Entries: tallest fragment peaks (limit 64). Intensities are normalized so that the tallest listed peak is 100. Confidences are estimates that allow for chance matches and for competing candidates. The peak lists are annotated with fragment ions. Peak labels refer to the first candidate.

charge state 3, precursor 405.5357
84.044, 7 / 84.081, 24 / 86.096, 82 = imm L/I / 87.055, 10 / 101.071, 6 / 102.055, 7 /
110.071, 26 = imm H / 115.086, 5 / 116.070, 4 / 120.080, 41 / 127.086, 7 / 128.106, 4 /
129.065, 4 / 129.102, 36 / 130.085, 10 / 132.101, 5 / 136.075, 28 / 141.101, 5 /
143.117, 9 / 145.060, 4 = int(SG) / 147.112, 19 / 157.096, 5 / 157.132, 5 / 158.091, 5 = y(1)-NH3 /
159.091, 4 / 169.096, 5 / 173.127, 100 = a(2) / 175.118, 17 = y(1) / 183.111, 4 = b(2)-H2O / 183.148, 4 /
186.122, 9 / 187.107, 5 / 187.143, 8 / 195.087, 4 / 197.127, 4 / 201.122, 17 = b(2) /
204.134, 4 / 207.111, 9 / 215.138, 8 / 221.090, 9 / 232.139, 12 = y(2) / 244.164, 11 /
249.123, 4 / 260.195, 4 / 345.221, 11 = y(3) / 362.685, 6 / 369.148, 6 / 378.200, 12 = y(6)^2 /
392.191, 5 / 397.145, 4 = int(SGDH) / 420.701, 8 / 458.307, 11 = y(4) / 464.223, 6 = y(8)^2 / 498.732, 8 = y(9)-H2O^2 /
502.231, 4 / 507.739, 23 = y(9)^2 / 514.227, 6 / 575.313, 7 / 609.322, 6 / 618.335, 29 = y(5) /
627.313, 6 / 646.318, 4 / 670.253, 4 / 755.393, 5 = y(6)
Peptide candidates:
1) SLSGDHC[Carbamidomethyl]IIGR | near certain, 99%
PTMs: carbamidomethylation on C7 | Formula: C49H83N17O17S | Calculated monoisotopic mass: 1213.5874 Da | Mass error: -1.7 ppm | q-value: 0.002 | Organism: Homo sapiens | Measured neutral mass: 1213.585 Da | Residues the ladder does not order: S1-L2, G4-D5

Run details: The analysed material came from Homo sapiens. Sample conditions: material: dental calculus (archaeological). The protease here was trypsin. Run on Q Exactive Plus, fragmented with HCD.